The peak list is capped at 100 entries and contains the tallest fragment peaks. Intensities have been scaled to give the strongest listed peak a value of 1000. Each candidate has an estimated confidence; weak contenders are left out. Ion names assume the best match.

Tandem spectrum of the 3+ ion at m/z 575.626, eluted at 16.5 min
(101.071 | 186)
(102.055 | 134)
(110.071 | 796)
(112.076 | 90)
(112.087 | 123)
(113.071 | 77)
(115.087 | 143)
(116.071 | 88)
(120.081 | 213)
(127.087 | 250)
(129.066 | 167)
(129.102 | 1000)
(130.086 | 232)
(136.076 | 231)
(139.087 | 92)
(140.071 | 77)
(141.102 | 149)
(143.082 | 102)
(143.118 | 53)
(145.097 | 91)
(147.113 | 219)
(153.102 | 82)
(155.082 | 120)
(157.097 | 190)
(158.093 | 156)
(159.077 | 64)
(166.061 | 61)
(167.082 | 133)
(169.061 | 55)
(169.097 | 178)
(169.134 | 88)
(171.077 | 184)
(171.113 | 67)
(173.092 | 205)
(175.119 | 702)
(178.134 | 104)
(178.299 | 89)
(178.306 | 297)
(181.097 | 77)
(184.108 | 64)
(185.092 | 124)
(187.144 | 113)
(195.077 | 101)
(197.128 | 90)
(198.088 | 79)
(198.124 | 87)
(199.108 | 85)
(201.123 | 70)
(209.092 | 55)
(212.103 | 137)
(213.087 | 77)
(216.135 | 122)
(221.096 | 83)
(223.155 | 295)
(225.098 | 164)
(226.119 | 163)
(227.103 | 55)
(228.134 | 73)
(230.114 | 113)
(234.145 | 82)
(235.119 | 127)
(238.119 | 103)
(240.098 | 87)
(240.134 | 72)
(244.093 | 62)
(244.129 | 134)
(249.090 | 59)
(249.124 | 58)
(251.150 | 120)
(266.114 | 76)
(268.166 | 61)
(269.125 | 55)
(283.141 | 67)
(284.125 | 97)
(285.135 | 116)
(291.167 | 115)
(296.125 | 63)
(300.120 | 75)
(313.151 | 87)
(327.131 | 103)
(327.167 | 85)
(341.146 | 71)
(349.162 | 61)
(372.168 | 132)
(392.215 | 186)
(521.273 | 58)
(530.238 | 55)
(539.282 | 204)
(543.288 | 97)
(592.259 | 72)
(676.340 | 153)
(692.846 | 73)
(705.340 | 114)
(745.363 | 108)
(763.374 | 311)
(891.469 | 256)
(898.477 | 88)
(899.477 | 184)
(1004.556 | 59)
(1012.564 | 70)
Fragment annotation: 129.102 is y1-H2O, 110.071 is immonium H, 763.374 is y7, 891.469 is y8, 130.086 is y1-NH3, 147.113 is y1, 120.081 is immonium F, 539.282 is y5, 392.215 is y4, 101.071 is immonium Q, 226.119 is int. TAA-H2O, 676.340 is y6, 244.129 is int. TAA, 372.168 is int. SHF, 185.092 is b2-CH4SO, 216.135 is y2-H2O, 291.167 is y3, 745.363 is y7-H2O, 313.151 is b3-CH4SO, 221.096 is a2, 234.145 is y2, 1004.556 is y9, 249.090 is b2, 521.273 is y5-H2O
Possible sequences: {"M(ox)TQTAATIKSHFTGSK": 0.99}
Chemical formula: C73H121N21O25S | Calculated mass: 1723.8563 Da | Intensity explained: 37% | Protein: Tyrosinase copper-binding domain-containing protein (O3P69_015398, A0AAW0T4D3) | Position in protein: 181-196

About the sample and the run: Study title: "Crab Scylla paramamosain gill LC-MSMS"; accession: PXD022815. The origin of the sample is Scylla paramamosain. Proteins were cut into peptides with trypsin. Spectra were acquired by HCD fragmentation; the instrument was Orbitrap Fusion Lumos.